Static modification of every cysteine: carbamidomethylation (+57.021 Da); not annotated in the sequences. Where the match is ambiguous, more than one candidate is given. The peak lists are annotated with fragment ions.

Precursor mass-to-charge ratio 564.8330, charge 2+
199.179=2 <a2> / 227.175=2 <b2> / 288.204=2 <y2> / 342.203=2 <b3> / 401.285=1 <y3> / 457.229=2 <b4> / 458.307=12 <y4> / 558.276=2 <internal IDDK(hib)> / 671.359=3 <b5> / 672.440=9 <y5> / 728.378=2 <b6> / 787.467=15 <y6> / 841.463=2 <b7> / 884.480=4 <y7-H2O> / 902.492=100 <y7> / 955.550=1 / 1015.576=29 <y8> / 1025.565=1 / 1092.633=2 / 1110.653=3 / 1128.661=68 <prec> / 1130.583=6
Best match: IIDDK(hib)GILR
P(correct): 90%
Close rivals: none found
Formula: C50H89N13O16
Monoisotopic mass: 1127.6550 Da
Error: -3.2 ppm
Matched intensity: 95%
Cleavages seen: 7 of 8
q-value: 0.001
From protein: Peroxiredoxin-1 (Prdx1, P35700)
Species: Mus musculus
Measured neutral mass: 1127.651 Da
Residues the ladder does not order: L8-R9

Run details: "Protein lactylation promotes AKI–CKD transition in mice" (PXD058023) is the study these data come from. The specimen is from Mus musculus. Conditions of this sample: material: kidney. enzyme=trypsin. These spectra were measured on timsTOF Pro. The peak lists were processed by MaxQuant, which moves fragments of known charge to their 1+ m/z.